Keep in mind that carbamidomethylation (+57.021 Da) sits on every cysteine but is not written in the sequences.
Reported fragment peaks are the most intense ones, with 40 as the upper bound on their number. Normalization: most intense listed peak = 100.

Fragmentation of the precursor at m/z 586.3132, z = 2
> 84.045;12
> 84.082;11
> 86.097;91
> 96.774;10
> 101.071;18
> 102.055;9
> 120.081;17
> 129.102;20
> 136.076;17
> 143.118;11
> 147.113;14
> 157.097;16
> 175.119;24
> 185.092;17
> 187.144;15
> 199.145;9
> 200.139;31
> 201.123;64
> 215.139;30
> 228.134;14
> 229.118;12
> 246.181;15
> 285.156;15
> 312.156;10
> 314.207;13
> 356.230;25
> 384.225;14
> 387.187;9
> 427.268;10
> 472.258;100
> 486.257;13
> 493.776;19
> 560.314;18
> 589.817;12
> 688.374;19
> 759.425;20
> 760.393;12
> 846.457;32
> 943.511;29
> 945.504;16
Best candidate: DLPSGVDIEVK
P(correct): 99%
Calculated monoisotopic mass: 1170.6132 Da; Backbone bonds with an ion: 5 of 10; Cleavage: one end was not made by the enzyme; Order taken from the database: D1-L2, G5-E9
Peak assignments: 84.05 is imm(E-H2O) | 84.08 is imm(K-NH3) | 86.10 is imm(L/I) | 102.06 is imm(E) | 129.10 is y1-H2O | 147.11 is y1 | 157.10 is internal GV | 185.09 is internal PS | 201.12 is a2 | 229.12 is b2 | 246.18 is y2 | 472.26 is y9^2+ | 759.43 is y7 | 846.46 is y8 | 943.51 is y9

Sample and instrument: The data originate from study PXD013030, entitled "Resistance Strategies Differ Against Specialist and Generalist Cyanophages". Experimental condition: organism: Synechococcus; treatment: cyanophage infection. The proteins were cleaved with trypsin. Which instrument and fragmentation? Q Exactive and HCD.